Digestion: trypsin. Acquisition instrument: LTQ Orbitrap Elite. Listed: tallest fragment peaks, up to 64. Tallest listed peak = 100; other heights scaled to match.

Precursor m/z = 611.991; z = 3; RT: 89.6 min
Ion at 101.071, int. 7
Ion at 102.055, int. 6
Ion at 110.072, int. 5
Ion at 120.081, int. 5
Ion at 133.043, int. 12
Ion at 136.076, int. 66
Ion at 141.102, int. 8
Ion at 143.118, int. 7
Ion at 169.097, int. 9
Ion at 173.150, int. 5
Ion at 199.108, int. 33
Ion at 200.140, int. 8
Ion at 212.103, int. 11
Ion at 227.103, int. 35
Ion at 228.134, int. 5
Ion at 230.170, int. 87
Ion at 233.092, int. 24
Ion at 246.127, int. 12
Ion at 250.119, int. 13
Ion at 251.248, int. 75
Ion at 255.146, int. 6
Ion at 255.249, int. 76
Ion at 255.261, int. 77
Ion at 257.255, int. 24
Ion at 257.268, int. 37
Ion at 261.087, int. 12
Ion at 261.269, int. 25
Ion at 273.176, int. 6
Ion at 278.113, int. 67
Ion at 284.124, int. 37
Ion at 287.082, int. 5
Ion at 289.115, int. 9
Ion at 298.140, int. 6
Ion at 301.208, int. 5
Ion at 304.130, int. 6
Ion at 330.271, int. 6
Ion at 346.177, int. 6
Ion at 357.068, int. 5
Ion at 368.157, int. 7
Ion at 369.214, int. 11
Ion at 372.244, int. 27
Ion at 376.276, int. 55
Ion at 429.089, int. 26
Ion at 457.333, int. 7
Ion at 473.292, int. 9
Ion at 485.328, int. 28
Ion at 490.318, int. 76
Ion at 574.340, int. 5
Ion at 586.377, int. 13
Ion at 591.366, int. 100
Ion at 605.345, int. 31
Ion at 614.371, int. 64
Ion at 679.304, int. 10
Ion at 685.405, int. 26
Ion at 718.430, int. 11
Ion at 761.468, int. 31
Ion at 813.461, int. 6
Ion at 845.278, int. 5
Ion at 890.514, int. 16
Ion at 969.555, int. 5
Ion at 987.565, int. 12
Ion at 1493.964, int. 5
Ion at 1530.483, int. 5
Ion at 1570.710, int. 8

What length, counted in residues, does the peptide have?
It contains 16 residues.

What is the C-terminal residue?
K, lysine.

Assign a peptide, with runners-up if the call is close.
YNISSGGPAPEGITNK(+229.16)
Reliability: 99%

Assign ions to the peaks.
102.055 (immonium E), 136.076 (immonium Y), 212.103 (internal GGP), 230.170 (whole tag), 250.119 (a2), 261.087 (b2-NH3), 278.113 (b2), 284.124 (internal PEG), 289.115 (internal SSGG), 298.140 (internal APE), 376.276 (y1), 473.292 (y2-NH3), 490.318 (y2), 574.340 (y3-NH3), 591.366 (y3), 679.304 (b7), 761.468 (y5), 890.514 (y6), 969.555 (y7-H2O), 987.565 (y7)

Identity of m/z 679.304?
m/z 679.304 is b7: the first 7 residues (YNISSGG), charge 1+.

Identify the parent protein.
Phosphoglucomutase 1 (A0A3Q2CA10), residues 131 to 146.

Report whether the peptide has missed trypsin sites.
None present.

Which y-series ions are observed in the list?
y1, y2, y3, y5, y6 and y7.